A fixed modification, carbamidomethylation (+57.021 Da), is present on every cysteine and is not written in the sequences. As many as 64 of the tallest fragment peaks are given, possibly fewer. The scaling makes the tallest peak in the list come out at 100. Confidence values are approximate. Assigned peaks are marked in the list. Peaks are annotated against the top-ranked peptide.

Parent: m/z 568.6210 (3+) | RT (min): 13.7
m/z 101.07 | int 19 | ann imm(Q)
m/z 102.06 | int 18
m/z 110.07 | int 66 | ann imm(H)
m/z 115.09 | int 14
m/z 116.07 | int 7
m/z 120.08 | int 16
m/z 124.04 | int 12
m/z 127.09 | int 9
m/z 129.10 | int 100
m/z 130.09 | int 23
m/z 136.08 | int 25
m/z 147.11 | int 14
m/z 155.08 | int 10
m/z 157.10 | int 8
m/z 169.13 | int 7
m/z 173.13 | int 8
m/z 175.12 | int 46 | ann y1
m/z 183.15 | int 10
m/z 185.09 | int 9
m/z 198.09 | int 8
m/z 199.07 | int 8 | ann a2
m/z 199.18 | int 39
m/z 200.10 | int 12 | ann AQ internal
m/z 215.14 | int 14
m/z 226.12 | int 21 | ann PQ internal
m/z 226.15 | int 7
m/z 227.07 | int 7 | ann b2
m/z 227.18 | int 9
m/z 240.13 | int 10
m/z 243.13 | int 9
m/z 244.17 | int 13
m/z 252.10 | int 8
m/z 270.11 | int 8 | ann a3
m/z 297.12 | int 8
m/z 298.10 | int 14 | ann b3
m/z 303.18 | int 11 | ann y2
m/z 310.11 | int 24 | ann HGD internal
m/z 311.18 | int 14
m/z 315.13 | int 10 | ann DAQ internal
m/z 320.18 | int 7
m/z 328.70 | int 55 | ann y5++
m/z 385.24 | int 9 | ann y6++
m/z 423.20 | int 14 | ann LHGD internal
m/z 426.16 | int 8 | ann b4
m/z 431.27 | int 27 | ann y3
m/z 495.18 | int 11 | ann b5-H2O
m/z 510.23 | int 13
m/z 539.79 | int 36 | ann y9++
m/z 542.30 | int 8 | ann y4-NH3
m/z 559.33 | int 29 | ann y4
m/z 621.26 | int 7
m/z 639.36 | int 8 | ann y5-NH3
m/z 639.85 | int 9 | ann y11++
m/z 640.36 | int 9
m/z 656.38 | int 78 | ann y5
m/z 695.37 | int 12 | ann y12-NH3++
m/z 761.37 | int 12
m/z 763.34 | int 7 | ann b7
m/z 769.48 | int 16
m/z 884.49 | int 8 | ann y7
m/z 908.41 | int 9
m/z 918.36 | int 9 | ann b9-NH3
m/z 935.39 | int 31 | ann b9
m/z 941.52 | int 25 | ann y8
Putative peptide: [Gln->pyro-Glu]-QDAQSLHGDIPQKQR
Assignment confidence: 0.99
Mods: cyclisation to pyroglutamate on the N-terminus
Chemical formula: C71H114N24O25
Matched intensity: 56%
Backbone bonds with an ion: 12 of 14
From protein: Nucleolar RNA helicase 2 (DDX21, Q9NR30)
Residues: 462-476
Observed mass: 1702.841 Da

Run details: Source species: Homo sapiens. Sample conditions: material: peripheral blood mononuclear cells; treatment: inflammatory stimulation plus dexamethasone; extract: nuclear proteins; method: Q Exactive LC-MS/MS. Proteolysis was carried out with trypsin. Fragmentation used: HCD.